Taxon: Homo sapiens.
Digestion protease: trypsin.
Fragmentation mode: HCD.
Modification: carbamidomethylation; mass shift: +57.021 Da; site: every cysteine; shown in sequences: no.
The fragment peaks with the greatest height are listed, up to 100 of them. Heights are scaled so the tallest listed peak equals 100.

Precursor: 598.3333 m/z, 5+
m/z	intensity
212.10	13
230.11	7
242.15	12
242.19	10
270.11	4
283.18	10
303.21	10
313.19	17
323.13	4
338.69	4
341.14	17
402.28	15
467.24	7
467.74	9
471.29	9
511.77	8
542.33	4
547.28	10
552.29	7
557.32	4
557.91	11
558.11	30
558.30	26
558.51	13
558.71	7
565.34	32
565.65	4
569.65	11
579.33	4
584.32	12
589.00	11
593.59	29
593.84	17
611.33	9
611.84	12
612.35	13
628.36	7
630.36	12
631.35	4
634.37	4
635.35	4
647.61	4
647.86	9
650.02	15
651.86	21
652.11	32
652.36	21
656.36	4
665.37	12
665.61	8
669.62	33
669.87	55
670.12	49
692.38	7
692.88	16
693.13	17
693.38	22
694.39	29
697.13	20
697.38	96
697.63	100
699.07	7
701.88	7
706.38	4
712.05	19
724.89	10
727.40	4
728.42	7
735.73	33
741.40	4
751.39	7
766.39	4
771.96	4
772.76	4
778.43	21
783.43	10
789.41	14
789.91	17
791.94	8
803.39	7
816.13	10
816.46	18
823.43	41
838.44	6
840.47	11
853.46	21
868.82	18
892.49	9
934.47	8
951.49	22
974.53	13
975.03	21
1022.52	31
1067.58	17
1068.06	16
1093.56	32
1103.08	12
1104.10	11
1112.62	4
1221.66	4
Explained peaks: y(2)+ +KR 303.21 | y(3)+ +V 402.28 | y(4)+ +Y 565.34 | y(4)++ 283.18 | y(5)+ +E 694.39 | y(6)+ +E 823.43 | y(7)+ +Q 951.49 | y(8)+ +A 1022.52 | y(8)++ 511.77 | y(9)+ +A 1093.56 | y(9)++ 547.28 | y(10)+ +K 1221.66 | y(10)++ 611.33 | y(12)++ +NL 724.89 | y(13)++ +E 789.41 | y(14)++ +K 853.46 | y(17)++ +GGK 974.53 | y(17)+++ 650.02 | y(18)++ +W 1067.58 | y(18)+++ 712.05 | y(19)++ +A 1103.08 | y(19)+++ 735.73 | y(20)+++ +K 778.43 | y(21)+++ +L 816.13 | y(23)+++ +SA 868.82 | y(24)+++ +A 892.49 | b(3)+ +ALQ 313.19 | y(5)-H2O++ 338.69 | y(7)-NH3+ 934.47 | y(7)-H2O++ 467.24 | y(7)-NH3++ 467.74 | ASA-H2O internal 212.10 | ASA internal 230.11 | y(10)++ isotope 611.84 | y(21)+++ isotope 816.46 | y(17)++ isotope 975.03
Top hit: ALQASALKAWGGKKENLKAAQEEYVKR, probability 99%
Molecular formula: C133H219N39O39
Precursor error: -1.7 ppm
Intensity explained: 38%
Protein: Fructose-bisphosphate aldolase A (ALDOA, P04075)
Location: 305-331
Organism: Homo sapiens
Order not shown by the fragments: A1-Q3, S5-A6, G11-K13, N16-L17, K26-R27